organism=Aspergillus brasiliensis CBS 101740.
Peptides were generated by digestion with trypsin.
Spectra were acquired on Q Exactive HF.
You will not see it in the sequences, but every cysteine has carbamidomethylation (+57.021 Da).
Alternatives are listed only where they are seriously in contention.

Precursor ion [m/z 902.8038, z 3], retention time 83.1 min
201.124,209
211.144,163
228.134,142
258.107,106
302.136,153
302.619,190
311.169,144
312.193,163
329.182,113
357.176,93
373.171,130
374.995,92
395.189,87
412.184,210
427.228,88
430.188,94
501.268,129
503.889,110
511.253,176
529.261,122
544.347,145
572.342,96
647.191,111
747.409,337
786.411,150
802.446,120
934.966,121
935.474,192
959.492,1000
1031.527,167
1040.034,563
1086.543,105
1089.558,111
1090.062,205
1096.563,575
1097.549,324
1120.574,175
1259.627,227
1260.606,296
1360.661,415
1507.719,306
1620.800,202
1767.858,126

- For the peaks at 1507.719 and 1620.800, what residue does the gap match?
  Observed difference: 113.081. Matching residue: leucine or isoleucine (L/I). Residue mass: 113.084.

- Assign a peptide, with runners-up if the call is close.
  TAEAGVVPLTFLFTYHPDAGYAPIR (high)

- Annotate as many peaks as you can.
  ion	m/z
PL internal	211.14
AGV internal	228.13
EAG internal	258.11
b3+	302.14
PLT internal	312.19
EAGV internal	357.18
b4+	373.17
b5-H2O+	412.18
b5+	430.19
a6+	501.27
b6-H2O+	511.25
b6+	529.26
PLTFL internal	572.34
y7+	747.41
y16++	934.97
y16++ iso1	935.47
y9+	959.49
y18-NH3++	1031.53
y18++	1040.03
y19++	1089.56
y19++ iso1	1090.06
y10+	1096.56
y11+	1259.63
y12+	1360.66
y13+	1507.72
y14+	1620.80
y15+	1767.86

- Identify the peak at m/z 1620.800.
  The peak at m/z 1620.800 is y14+: the last 14 residues (LFTYHPDAGYAPIR), charge 1+.

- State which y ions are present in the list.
  y7, y9, y10, y11, y12, y13, y14, y15, y16, y18 and y19.